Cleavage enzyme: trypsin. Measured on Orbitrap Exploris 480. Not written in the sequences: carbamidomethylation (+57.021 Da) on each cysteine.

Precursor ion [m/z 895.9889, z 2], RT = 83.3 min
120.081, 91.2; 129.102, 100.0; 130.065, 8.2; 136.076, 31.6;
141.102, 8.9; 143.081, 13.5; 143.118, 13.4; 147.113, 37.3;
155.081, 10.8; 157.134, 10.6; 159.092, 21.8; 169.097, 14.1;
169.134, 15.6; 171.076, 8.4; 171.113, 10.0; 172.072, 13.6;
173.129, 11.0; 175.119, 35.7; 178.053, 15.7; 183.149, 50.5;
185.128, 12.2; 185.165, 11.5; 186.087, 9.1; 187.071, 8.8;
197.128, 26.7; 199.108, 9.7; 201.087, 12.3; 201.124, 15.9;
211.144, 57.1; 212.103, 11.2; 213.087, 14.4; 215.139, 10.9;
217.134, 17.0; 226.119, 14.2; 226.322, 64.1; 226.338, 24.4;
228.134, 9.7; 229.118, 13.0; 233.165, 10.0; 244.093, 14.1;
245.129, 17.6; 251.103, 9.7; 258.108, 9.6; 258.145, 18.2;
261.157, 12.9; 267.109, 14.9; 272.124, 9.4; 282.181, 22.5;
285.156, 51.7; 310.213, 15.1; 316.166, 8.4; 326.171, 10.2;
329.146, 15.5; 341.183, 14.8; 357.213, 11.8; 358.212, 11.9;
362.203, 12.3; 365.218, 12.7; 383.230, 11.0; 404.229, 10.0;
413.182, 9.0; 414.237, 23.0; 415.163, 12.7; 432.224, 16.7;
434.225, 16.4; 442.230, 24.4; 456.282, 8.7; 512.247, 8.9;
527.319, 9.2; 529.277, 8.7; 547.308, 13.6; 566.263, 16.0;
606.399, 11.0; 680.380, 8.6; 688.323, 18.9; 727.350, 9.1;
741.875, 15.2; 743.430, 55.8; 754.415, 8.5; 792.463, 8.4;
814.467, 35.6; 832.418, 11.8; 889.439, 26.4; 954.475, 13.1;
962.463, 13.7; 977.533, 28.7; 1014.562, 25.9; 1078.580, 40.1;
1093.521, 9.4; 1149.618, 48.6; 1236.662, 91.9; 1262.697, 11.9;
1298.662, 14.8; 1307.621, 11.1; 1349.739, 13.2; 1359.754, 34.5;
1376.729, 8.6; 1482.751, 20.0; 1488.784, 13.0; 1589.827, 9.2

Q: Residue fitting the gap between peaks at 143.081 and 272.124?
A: The spacing comes out at 129.043. That corresponds to glutamate (E), residue mass 129.043.

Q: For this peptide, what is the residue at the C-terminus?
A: Lysine, K.

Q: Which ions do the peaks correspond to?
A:
147.113	y1 +K
606.399	y5
792.463	y7 +AD
1236.662	y11
1349.739	y12 +L
143.081	b2 +AA
272.124	b3 +E
329.146	b4 +G
442.230	b5 +L
129.102	y1-H2O
414.237	a5
120.081	Imm-F

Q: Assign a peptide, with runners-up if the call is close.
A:
#1 AAEGLLPFAEADAFLKK [very strong, 99%]